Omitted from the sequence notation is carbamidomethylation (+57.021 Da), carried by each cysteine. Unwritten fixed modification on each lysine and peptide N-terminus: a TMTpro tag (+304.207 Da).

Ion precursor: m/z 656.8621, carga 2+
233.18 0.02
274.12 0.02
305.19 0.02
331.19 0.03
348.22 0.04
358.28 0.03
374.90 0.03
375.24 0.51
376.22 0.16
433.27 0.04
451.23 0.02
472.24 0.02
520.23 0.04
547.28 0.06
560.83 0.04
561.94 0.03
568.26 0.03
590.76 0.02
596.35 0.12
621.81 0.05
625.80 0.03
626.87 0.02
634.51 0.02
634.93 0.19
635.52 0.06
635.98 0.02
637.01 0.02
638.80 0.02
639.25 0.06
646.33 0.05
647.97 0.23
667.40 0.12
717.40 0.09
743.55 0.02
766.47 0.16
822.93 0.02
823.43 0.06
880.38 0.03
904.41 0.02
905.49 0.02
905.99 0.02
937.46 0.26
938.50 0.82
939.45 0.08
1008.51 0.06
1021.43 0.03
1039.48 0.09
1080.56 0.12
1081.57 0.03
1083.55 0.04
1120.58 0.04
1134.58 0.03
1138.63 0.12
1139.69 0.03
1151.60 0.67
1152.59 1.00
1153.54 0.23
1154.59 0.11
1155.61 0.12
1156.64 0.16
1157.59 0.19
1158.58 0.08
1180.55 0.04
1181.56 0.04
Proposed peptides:
1. AGYAVGDTVR | very strong
Mods: only the fixed ones; Calculated monoisotopic mass: 1311.7108 Da; Intensity explained: 46%; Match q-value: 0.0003; Organism: Streptomyces formicae; Observed mass: 1311.710 Da; Stretches of unproven order: none
Annotation: 938.50: b7; 375.24: y3; 937.46: y9; 647.97: p-H2O++; 376.22: b1; 766.47: b5; 667.40: b4; 1138.63: b9; 596.35: b3; 1039.48: b8; 717.40: y7; 939.45: b7 13C; 547.28: y5; 823.43: b6; 646.33: y6; 433.27: b2; 348.22: a1; 1120.58: b9-H2O; 880.38: y8; 568.26: a3; 1139.69: b9 13C; 358.28: y3-NH3; 472.24: y4-H2O; 274.12: y2

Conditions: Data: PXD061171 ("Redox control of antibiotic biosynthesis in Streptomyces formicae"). organism=Streptomyces formicae. Conditions of this sample: material: whole-cell biomass; medium: SFM agar; time: 5 days growth. Digestion enzyme: trypsin. Note that the data were acquired on Orbitrap Eclipse with CID fragmentation. The fragment scans are low resolution (about ±0.5 m/z).